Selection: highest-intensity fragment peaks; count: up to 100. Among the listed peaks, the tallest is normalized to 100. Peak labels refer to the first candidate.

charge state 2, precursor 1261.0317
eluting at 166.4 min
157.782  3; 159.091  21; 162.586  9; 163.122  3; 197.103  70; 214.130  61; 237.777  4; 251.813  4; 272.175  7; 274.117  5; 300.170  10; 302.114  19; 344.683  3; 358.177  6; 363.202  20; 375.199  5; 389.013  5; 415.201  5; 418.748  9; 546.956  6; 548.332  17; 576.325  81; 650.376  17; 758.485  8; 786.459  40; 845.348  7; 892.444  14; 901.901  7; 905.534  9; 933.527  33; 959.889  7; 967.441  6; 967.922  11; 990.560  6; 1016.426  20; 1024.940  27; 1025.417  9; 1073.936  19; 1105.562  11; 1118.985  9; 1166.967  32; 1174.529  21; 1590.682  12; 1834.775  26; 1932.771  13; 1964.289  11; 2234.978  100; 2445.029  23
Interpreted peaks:
375.199 y3+
214.130 b2+
576.325 b6+
786.459 b8+
933.527 b9+
990.560 b10+
1105.562 b11+
959.889 b18++
1016.426 b19++
1073.936 b20++
1166.967 b21++
197.103 b2-NH3+
967.441 b19-H3PO4++
1024.940 b20-H3PO4++
2234.978 b21-H3PO4+
1174.529 b22-H3PO4++
548.332 a6+
905.534 a9+
272.175 internal WL-CO
274.117 internal DW-CO
300.170 internal WL
302.114 internal DW
363.202 internal PPPA
415.201 internal LDW
159.091 immonium W
Hits:
- GRPPPAPLFGDDS[Phospho]DDADDLDWLG (prob. 0.99)
Elemental formula: C107H154N27O42P
Bonds covered: 10 of 22
Protein match: peptidylprolyl isomerase (fkbp15b, A0A6P6PWG4)
Position in protein: 1166-1188
Residues the ladder does not order: G1-R2, P3-A6, P7-L8, D12-D18, L22-G23

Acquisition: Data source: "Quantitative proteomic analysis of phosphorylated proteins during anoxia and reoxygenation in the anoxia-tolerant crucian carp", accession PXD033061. Organism of origin: Carassius carassius. The enzyme used for digestion was trypsin. Mass spectrometer: Q Exactive.